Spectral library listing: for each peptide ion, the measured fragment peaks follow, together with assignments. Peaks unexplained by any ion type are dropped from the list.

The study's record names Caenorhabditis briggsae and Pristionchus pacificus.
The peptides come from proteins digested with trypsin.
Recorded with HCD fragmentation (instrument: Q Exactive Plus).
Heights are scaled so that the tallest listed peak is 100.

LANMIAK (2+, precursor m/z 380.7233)
84.081 : 16 immonium K-NH3
86.097 : 100 immonium L/I
87.056 : 2 immonium N
129.103 : 9 y1-H2O
130.087 : 4 y1-NH3
147.113 : 8 y1
157.134 : 26 a2
185.129 : 14 b2
186.087 : 1 int(AN)
201.123 : 2 y2-NH3
218.096 : 1 int(NM-CO)
218.150 : 8 y2
246.091 : 5 int(NM)
299.171 : 1 b3
317.127 : 4 int(ANM)
331.234 : 3 y3
430.213 : 3 b4
462.278 : 3 y4
576.318 : 14 y5
630.326 : 1 y6-NH3
647.354 : 19 y6
How sure: 99%

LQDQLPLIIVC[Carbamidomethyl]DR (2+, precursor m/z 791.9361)
175.119 : 6 y1
211.144 : 1 int(LP)
214.155 : 3 a2
225.124 : 7 b2-NH3
242.150 : 24 b2
244.093 : 14 int(QD)
324.228 : 1 int(LPL)
329.182 : 3 a3
340.149 : 2 b3-NH3
357.177 : 18 b3
372.152 : 5 int(QDQ)
450.176 : 5 y3
457.240 : 3 a4
467.227 : 2 b4-H2O
468.209 : 6 b4-NH3
485.236 : 18 b4
493.278 : 2 y8(2+)
549.241 : 8 y4
570.326 : 9 a5
580.312 : 3 b5-H2O
581.297 : 4 b5-NH3
598.320 : 14 b5
662.330 : 12 y5
726.392 : 1 y12-H2O(2+)
726.890 : 1 y12-H2O(2+) iso1
775.414 : 5 y6
808.454 : 1 b7
888.494 : 3 y7
921.546 : 2 b8
985.551 : 100 y8
1098.636 : 12 y9
1226.691 : 4 y10
1341.721 : 21 y11
How sure: 99%

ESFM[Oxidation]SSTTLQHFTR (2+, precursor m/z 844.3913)
120.081 : 38 immonium F
175.119 : 18 y1
189.086 : 6 a2
199.071 : 8 b2-H2O
217.083 : 8 b2
276.167 : 32 y2
295.111 : 6 int(FM[Oxidation])
346.141 : 35 b3-H2O
364.153 : 18 b3
382.142 : 5 int(SFM[Oxidation])
423.236 : 45 y3
493.177 : 18 b4-H2O
511.184 : 12 b4
545.784 : 6 y9(2+)
560.294 : 55 y4
580.205 : 8 b5-H2O
589.299 : 11 y10(2+)
598.218 : 7 b5
662.818 : 32 y11(2+)
688.353 : 44 y5
704.351 : 11 y12-CH4SO(2+)
704.853 : 12 y12-CH4SO(2+) iso1
727.346 : 7 y12-H2O(2+)
736.355 : 35 y12(2+)
747.870 : 5 y13-CH4SO(2+)
779.869 : 15 y13(2+)
801.438 : 36 y6
812.392 : 83 prec-CH4SO(2+)
835.386 : 100 prec-H2O(2+)
902.486 : 34 y7
1003.534 : 41 y8
1073.532 : 5 y9-NH3
1090.569 : 56 y9
1177.599 : 87 y10
1324.640 : 16 y11
How sure: 99%